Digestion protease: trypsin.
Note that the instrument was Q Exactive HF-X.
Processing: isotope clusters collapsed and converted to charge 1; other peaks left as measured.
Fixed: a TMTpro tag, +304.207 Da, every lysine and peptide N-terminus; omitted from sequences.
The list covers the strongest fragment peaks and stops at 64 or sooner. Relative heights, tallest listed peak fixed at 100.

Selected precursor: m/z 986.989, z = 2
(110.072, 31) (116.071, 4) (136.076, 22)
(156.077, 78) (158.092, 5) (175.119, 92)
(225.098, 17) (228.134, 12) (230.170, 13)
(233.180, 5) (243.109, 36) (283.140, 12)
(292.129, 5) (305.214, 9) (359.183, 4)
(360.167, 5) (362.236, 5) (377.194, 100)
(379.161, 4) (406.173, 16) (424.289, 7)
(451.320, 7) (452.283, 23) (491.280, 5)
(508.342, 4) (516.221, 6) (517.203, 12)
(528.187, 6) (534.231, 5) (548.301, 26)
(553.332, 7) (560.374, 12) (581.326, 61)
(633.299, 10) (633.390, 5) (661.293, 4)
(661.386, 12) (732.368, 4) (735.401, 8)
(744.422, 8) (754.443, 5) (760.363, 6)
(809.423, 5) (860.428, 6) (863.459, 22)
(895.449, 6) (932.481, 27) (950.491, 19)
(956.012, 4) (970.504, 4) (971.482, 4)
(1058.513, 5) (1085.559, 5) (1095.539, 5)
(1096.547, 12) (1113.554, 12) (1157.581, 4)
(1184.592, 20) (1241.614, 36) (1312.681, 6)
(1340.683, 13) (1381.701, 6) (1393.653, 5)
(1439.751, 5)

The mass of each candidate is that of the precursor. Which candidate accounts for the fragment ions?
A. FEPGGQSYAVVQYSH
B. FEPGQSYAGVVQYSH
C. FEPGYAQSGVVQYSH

B.

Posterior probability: 0.99
Peak identities: 156.08 y1 | 243.11 y2 | 406.17 y3 | 534.23 y4 | 633.30 y5 | 732.37 y6 | 860.43 y8 | 452.28 b1 | 581.33 b2 | 735.40 b4 | 863.46 b5 | 950.49 b6 | 1113.55 b7 | 1184.59 b8 | 1241.61 b9 | 1340.68 b10 | 1439.75 b11 | 225.10 y2-H2O | 516.22 y4-H2O | 517.20 y4-NH3 | 932.48 b6-H2O | 1095.54 b7-H2O | 424.29 a1 | 553.33 a2 | 1085.56 a7 | 1312.68 a10 | 228.13 internal VQ | 283.14 internal PGQ | 292.13 internal QY | 379.16 internal QSY | 110.07 immonium H | 136.08 immonium Y | 305.21 intact tag